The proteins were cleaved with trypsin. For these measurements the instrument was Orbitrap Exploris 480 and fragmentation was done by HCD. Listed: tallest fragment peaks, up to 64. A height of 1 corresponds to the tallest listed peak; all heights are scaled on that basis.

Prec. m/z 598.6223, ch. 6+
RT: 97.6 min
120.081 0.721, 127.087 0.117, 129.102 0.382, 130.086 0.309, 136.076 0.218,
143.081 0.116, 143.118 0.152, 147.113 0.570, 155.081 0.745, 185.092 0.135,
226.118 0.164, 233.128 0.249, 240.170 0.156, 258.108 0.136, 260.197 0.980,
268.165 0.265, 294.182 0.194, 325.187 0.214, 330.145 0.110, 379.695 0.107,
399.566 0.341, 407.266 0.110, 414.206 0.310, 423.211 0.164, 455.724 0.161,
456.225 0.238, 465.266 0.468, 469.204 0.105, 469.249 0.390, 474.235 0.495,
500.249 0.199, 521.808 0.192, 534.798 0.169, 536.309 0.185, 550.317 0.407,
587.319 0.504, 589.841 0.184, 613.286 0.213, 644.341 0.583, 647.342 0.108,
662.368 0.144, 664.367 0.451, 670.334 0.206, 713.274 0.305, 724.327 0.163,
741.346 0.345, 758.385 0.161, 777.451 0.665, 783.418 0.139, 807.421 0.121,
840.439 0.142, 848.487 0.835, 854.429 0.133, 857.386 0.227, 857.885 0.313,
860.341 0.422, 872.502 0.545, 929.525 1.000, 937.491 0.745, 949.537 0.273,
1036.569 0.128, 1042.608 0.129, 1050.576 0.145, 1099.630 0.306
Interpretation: DPQQEDFLQGRMPGNPYSSNEPGIGPLMRDIK
Probability correct: 0.90
Chemical formula: C154H240N44O51S2
Monoisotopic mass: 3585.6981 Da
Precursor error: -2.2 ppm
Intensity explained: 52%
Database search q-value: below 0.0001
Observed mass: 3585.690 Da
Peak identities:
ion	m/z
immonium F	120.081
int. PG-CO	127.087
y_1-H2O	129.102
y_1-NH3	130.086
immonium Y	136.076
y_1	147.113
int. PG	155.081
a_2	185.092
int. PQ	226.118
int. QE	258.108
y_2	260.197
int. PGI	268.165
int. PGIG	325.187
y_11³⁺	399.566
y_8²⁺	465.266
b_4	469.204
y_9²⁺	521.808
y_10²⁺	550.317
y_11-H2O²⁺	589.841
y_5	662.368
b_6	713.274
y_15²⁺	807.421
b_15²⁺	857.386
b_15²⁺ iso1	857.885
b_7	860.341
y_7	872.502
y_8	929.525
y_9	1042.608
y_10	1099.630